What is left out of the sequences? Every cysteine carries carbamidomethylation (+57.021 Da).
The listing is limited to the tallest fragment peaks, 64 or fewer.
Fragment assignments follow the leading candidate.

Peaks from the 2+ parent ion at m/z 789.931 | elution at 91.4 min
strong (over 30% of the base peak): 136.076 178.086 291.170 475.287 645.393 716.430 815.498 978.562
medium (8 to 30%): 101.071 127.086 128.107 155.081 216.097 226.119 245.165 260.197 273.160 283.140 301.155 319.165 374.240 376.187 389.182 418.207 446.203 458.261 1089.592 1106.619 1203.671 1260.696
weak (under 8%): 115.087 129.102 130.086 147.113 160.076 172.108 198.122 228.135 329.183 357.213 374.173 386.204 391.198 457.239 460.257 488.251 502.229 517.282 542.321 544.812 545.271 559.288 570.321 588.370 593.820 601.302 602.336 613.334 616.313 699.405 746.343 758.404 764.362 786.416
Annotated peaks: {"a(1)": 178.086, "y(7)": 716.430, "a(2)": 291.170, "y(9)": 978.562, "y(6)": 645.393, "y(8)": 815.498, "imm. Y": 136.076, "y(4)": 475.287, "internal PQ": 226.119, "y(12)": 1260.696, "internal GPQ": 283.140, "y(3)": 374.240, "b(2)-H2O": 301.155, "internal PQY": 389.182, "imm. Q": 101.071, "internal GP-CO": 127.086, "y(10)-NH3": 1089.592, "b(2)": 319.165, "internal GPQY": 446.203, "y(11)": 1203.671, "y(2)": 260.197, "internal GP": 155.081, "internal TN": 216.097, "y(4)-NH3": 458.261, "y(10)": 1106.619, "b(3)": 376.187, "y(1)": 147.113, "internal PQYV": 488.251, "internal PQYVAG": 616.313, "y(5)": 588.370, "internal PQ-CO": 198.122, "y(1)-H2O": 129.102, "internal ITN": 329.183, "y(11) 2+": 602.336, "y(3)-NH3": 357.213, "internal QYV": 391.198, "internal PQYVA": 559.288, "b(5)": 601.302, "internal GITN": 386.204, "y(1)-NH3": 130.086, "y(7)-NH3": 699.405, "b(6)": 764.362, "internal NL": 228.135, "y(10)-H2O 2+": 544.812}
Proposed sequence: [+42.0106]-YLGPQYVAGITNLK [very high, 99%]
PTMs: acetylation on the N-terminus; Calculated monoisotopic mass: 1577.8453 Da; Neutral mass: 1577.847 Da; Residues the ladder does not order: Y1-L2

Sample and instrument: The analysed material came from Homo sapiens. Digestion protease: trypsin. The fragmentation method was HCD.